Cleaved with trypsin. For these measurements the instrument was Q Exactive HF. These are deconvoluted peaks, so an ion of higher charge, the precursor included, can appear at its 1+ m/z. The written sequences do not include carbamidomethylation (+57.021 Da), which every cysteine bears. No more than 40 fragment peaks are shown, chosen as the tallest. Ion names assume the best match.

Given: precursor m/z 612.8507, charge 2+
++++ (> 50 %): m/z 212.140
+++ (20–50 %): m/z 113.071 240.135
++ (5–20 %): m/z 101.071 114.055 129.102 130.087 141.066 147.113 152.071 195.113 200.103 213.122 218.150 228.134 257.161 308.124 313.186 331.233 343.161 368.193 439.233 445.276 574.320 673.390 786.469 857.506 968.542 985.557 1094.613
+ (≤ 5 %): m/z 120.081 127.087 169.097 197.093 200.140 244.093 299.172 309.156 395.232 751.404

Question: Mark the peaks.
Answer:
m/z 147.113: y1 +K
m/z 218.150: y2 +A
m/z 331.233: y3 +L
m/z 445.276: y4 +N
m/z 574.320: y5 +E
m/z 673.390: y6 +V
m/z 786.469: y7 +L
m/z 857.506: y8 +A
m/z 985.557: y9 +Q
m/z 141.066: b1 +(+26.02)-N
m/z 240.135: b2 +V
m/z 368.193: b3 +Q
m/z 439.233: b4 +A
m/z 129.102: y1-H2O
m/z 130.087: y1-NH3
m/z 200.140: y2-H2O
m/z 968.542: y9-NH3
m/z 113.071: a1
m/z 212.140: a2
m/z 200.103: int QA
m/z 228.134: int VQ
m/z 244.093: int EN
m/z 299.172: int VQA
m/z 313.186: int QAL
m/z 343.161: int VEN
m/z 101.071: imm(Q)

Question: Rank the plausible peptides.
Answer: (+26.02)-NVQALVENLAK
Confidence: 90%